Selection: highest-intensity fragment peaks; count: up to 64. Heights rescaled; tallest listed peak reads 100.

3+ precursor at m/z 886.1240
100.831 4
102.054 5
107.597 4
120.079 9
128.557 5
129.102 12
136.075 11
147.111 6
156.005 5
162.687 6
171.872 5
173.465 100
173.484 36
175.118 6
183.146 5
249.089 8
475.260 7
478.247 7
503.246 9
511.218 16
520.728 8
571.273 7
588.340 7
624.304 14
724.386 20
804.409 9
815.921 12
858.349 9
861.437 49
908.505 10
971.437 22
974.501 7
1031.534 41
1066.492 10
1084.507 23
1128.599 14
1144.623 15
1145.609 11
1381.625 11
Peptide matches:
#1 TPGGSSGGEGALIGGGGSILGIGTDIGGSVR: very likely
Modifications: none; Molecular formula: C110H186N34O42; Calculated mass: 2655.3464 Da; Precursor error: +1.4 ppm; Share of listed intensity explained: 39%; Backbone bonds with an ion: 11 of 30; Neutral mass: 2655.350 Da; Stretches of unproven order: T1-A11, G14-I19, T24-D25, G27-V30
Interpreted peaks:
100.831 4 none
102.054 5 E immonium
107.597 4 none
120.079 9 none
128.557 5 none
129.102 12 none
136.075 11 none
147.111 6 none
156.005 5 none
162.687 6 none
171.872 5 none
173.465 100 none
173.484 36 none
175.118 6 y1
183.146 5 none
249.089 8 none
475.260 7 y5
478.247 7 none
503.246 9 none
511.218 16 none
520.728 8 none
571.273 7 none
588.340 7 y6
624.304 14 none
724.386 20 none
804.409 9 y8
815.921 12 none
858.349 9 b11
861.437 49 y9
908.505 10 none
971.437 22 b12
974.501 7 y10
1031.534 41 y11
1066.492 10 b13-18
1084.507 23 b13
1128.599 14 none
1144.623 15 y12
1145.609 11 none
1381.625 11 b18-18

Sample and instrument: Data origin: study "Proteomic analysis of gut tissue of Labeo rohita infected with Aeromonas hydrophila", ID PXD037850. Sample species: Labeo rohita. SDS lysis, FASP trypsin digestion, C18 tip cleanup; 1 ug peptides on Easy-nLC 1200 with Orbitrap Fusion, 120 min gradient, DDA, label-free quantification. Sample conditions: material: intestine tissue; treatment: vehicle (PBS injection); time: 48 hours post infection. Protease used: trypsin. Note that the data were acquired on Orbitrap Fusion with HCD fragmentation.